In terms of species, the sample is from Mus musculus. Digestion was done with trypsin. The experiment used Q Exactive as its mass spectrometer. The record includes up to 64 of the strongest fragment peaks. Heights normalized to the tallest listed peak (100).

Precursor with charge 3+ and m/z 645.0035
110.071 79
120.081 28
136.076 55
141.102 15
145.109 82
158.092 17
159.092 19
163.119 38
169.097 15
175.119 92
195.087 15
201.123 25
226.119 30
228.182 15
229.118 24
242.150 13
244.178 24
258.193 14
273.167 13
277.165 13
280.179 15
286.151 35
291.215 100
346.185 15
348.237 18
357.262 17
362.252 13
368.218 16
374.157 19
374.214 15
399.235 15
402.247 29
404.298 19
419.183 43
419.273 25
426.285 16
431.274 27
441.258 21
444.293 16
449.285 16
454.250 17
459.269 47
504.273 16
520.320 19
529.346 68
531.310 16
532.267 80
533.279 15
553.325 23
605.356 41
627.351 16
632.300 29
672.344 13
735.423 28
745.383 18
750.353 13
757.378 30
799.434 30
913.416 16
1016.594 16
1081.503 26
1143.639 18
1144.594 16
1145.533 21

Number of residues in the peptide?
Peptide length = 13 residues.

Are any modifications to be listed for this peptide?
Yes. To be listed: an iTRAQ 4-plex tag on the N-terminus, carbamidomethylation on C2 and an iTRAQ 4-plex tag on K13.

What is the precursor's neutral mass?
1931.989 Da, obtained as 3 × (m/z − 1.00728).

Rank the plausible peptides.
(itraq4)-NC(cam)IPQYTIGHWQK(itraq4) (confident)

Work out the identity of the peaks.
291.215,y(1) +K(itraq4)
419.273,y(2) +Q
605.356,y(3) +W
799.434,y(5) +GH
419.183,b(2) +(itraq4)-NC(cam)
532.267,b(3) +I
757.378,b(5) +PQ
402.247,y(2)-NH3
504.273,a(3)
110.071,immonium H
136.076,immonium Y
159.092,immonium W
145.109,cleaved tag

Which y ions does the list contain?
y1, y2, y3 and y5.